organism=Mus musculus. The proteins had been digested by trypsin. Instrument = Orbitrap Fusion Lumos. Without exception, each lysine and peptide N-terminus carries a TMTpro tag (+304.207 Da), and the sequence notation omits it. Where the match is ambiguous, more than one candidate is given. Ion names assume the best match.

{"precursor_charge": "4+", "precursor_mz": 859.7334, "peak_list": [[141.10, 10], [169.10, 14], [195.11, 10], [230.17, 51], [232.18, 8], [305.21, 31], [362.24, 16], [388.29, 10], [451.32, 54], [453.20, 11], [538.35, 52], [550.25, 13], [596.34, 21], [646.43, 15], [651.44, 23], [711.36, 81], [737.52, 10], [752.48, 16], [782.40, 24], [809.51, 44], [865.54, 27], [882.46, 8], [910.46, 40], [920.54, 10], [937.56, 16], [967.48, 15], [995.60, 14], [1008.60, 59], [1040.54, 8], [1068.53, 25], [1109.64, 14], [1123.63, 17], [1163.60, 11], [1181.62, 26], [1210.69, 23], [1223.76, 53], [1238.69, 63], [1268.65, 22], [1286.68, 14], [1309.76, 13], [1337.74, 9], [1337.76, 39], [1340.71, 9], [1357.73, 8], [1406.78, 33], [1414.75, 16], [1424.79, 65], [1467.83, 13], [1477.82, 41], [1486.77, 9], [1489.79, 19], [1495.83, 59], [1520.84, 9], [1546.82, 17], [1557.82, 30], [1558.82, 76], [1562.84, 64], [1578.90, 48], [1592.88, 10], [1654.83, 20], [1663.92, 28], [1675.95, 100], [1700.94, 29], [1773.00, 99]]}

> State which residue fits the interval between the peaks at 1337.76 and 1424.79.
The separation is 87.03, consistent with serine (S) at residue mass 87.03.

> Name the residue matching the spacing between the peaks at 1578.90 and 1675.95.
gap=97.05; residue=proline (P); residue mass=97.05

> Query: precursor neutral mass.
3434.904 Da, from (m/z − 1.00728) × 4.

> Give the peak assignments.
451.32	y1 +K
1223.76	y5
1578.90	y8 +PEE
1675.95	y9 +P
1773.00	y10 +P
737.52	b1 +K
995.60	b3 +EE
1109.64	b4 +N
1238.69	b5 +E
1337.76	b6 +V
1424.79	b7 +S
1495.83	b8 +A
1592.88	b9 +P
1663.92	b10 +A
1406.78	b7-H2O
1477.82	b8-H2O
1210.69	a5
1309.76	a6
1467.83	a8
453.20	int. PPEE
550.25	int. PPPEE
305.21	cleaved tag

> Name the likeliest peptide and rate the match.
KEENEVSAPAPPPEEPNKEK
Conf.: confident, 99%